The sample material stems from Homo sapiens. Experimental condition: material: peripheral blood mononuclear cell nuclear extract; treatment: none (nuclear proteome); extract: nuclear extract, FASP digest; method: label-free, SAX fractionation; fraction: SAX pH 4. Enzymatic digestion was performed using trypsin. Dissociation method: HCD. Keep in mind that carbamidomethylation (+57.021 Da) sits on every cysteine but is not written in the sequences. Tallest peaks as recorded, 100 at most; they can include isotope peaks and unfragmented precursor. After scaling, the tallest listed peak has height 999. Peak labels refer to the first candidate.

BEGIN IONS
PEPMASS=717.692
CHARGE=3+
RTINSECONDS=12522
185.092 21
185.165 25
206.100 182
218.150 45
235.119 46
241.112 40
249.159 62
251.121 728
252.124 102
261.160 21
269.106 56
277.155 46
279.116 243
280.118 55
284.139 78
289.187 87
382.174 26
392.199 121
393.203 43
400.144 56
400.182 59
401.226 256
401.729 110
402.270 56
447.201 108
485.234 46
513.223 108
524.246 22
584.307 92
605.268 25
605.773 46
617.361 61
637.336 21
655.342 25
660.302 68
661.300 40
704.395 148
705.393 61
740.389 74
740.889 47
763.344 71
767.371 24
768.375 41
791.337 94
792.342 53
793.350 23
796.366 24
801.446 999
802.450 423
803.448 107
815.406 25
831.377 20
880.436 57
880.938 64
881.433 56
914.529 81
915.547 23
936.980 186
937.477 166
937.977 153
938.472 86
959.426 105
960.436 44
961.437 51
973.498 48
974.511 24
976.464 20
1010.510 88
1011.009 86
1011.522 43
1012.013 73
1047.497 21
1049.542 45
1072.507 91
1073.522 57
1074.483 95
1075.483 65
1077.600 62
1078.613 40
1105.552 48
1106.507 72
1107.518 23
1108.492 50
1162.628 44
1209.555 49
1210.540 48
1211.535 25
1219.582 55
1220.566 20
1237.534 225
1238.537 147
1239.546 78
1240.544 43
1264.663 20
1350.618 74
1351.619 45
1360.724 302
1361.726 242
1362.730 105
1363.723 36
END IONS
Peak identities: 218.150: y2 | 289.187: y3 | 402.270: y4 | 617.361: y6 | 704.395: y7 | 801.446: y8 | 401.226: y8 2+ | 914.529: y9 | 1077.600: y10 | 1360.724: y12 | 880.436: y15 2+ | 936.980: y16 2+ | 1010.510: y17 2+ | 279.116: b2 | 392.199: b3 | 791.337: b6 | 1237.534: b9 | 1350.618: b10 | 740.389: y13-H2O 2+ | 251.121: a2 | 763.344: a6 | 185.092: PS internal | 235.119: HP internal | 241.112: MH-CO internal | 249.159: YI-CO internal | 261.160: FL internal | 269.106: MH internal | 277.155: YI internal | 284.139: PW internal | 400.144: MMH internal | 400.182: PSSQ internal | 447.201: PWY internal | 584.307: PSSQLA internal | 252.124: a2 isotope | 280.118: b2 isotope | 393.203: b3 isotope | 401.729: y8 2+ isotope | 705.393: y7 isotope | 740.889: y13-H2O 2+ isotope | 792.342: b6 isotope | 793.350: b6 2nd isotope | 802.450: y8 isotope | 803.448: y8 2nd isotope | 880.938: y15 2+ isotope | 881.433: y15 2+ 2nd isotope | 937.477: y16 2+ isotope | 937.977: y16 2+ 2nd isotope | 938.472: y16 2+ 3rd isotope | 1011.009: y17 2+ isotope | 1238.537: b9 isotope | 1239.546: b9 2nd isotope | 1240.544: b9 3rd isotope | 1351.619: b10 isotope | 1361.726: y12 isotope | 1362.730: y12 2nd isotope | 1363.723: y12 3rd isotope
Rank 1: MFLMMHPWYIPSSQLAAK
How sure: almost certain
Modifications: none
Intensity explained: 77%
Cleavages seen: 12 of 17
From protein: RAS guanyl-releasing protein 2 (RASGRP2, Q7LDG7)
Organism: Homo sapiens
Residues whose order the peaks leave open: M4-H6, P7-W8, S13-Q14, A17-K18